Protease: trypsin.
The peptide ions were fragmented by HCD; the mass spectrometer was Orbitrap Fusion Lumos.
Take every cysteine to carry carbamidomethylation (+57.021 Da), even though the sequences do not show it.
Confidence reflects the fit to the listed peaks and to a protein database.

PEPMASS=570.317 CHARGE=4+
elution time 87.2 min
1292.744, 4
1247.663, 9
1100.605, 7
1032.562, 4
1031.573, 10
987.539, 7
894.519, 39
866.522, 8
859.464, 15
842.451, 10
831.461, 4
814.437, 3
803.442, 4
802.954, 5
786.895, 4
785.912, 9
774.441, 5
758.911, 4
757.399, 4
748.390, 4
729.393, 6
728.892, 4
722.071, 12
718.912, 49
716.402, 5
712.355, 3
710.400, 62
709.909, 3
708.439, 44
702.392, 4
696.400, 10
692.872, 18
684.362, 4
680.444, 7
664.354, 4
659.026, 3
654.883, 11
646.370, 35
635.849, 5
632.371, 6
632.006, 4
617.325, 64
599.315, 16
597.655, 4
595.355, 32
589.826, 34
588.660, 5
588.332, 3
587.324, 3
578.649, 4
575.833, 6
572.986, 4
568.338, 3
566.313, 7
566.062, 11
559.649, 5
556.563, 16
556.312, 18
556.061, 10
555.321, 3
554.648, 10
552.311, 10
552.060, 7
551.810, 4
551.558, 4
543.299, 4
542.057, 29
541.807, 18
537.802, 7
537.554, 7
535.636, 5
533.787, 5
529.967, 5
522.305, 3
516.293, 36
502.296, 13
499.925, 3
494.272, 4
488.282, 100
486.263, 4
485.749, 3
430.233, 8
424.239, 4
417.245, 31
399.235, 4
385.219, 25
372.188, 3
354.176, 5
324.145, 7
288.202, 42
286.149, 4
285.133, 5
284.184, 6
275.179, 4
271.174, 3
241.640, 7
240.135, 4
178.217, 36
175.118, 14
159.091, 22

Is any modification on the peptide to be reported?
Yes, list a diglycine remnant of ubiquitin on K12.

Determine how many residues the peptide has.
17 amino acid residues.

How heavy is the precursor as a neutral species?
(m/z − 1.00728) × 4 = 2277.239 Da.

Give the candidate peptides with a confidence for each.
ERVPILWHFLQK(gg)EAELR
Conf.: 0.99
Other possibilities: none in contention

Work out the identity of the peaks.
y1 (175.118) | y2 (288.202) | y3 (417.245) | y4 (488.282) | y5 (617.325) | y6 (859.464) | y6++ (430.233) | y7++ (494.272) | y8 (1100.605) | y9 (1247.663) | y10++ (692.872) | y11++ (785.912) | y12++ (842.451) | y14+++ (632.006) | b2 (286.149) | b3 (385.219) | b4++ (241.640) | b5 (595.355) | b6 (708.439) | b7 (894.519) | b8 (1031.573) | b8++ (516.293) | b9++ (589.826) | b10++ (646.370) | b11++ (710.400) | b12++ (831.461) | b12+++ (554.648) | b13+++ (597.655) | b15+++ (664.354) | y2-NH3 (271.174) | y3-H2O (399.235) | y5-H2O (599.315) | y7-NH3++ (485.749) | y8-H2O++ (541.807) | y10-NH3++ (684.362) | a6 (680.444) | a7 (866.522) | precursor-NH3++++ (566.062) | int. HF (285.133) | int. WH (324.145) | int. K(gg)E-H2O (354.176) | int. K(gg)E (372.188) | imm W (159.091) | precursor-NH3++++ isotope (566.313)

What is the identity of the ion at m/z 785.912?
It is y11++ at m/z 785.912: the last 11 residues (WHFLQKEAELR), charge 2+.